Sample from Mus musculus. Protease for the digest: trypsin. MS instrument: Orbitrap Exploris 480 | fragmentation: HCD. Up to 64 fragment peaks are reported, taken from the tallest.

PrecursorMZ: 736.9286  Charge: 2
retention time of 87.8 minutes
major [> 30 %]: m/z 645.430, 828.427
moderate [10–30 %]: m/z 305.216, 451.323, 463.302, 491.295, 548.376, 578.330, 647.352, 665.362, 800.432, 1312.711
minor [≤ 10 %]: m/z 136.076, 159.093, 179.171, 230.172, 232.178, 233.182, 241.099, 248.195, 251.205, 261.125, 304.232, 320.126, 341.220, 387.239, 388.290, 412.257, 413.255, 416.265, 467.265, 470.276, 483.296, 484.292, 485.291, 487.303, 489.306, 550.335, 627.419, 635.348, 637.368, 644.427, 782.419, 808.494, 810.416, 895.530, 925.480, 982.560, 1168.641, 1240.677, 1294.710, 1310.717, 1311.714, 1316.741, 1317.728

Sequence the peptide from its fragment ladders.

The precursor has m/z 736.9286 and charge 2+, which gives a neutral mass of 1471.843 Da.

y series, C-terminal end first, starting from the mass of water plus a proton (19.018):
y1 451.323: +432.305 = K(+304.21)
y2 548.376: +97.053 = P
y3 645.430: +97.054 = P
y4 808.494: +163.064 = Y
y5 895.530: +87.036 = S
y6 982.560: +87.030 = S
Last y -> MH+ (whole peptide): 490.29 = W with the terminal +304.21

Beginning at a proton (1.007), read the b ions from the N-terminus:
b1 491.295: +490.288 = W with the terminal +304.21
b2 578.330: +87.035 = S
b3 665.362: +87.032 = S
b4 828.427: +163.065 = Y
b5 925.480: +97.053 = P
Final b -> MH+ less water: 529.36 = a gap (could be K(+304.21) + P, in either order)

Answer: the peptide is (tmtpro)-WSSYPPK(tmtpro), with calculated mass 1471.832 Da.

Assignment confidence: 0.99
What each peak is: 645.430 (y(3)), 828.427 (b(4)), 665.362 (b(3)), 451.323 (y(1)), 800.432 (a(4)), 548.376 (y(2)), 491.295 (b(1)), 305.216 (cleaved tag), 647.352 (b(3)-H2O), 463.302 (a(1)), 578.330 (b(2)), 810.416 (b(4)-H2O), 808.494 (y(4)), 637.368 (a(3)), 982.560 (y(6)), 136.076 (immonium Y), 627.419 (y(3)-H2O), 895.530 (y(5)), 159.093 (immonium W), 550.335 (a(2)), 261.125 (internal YP), 925.480 (b(5))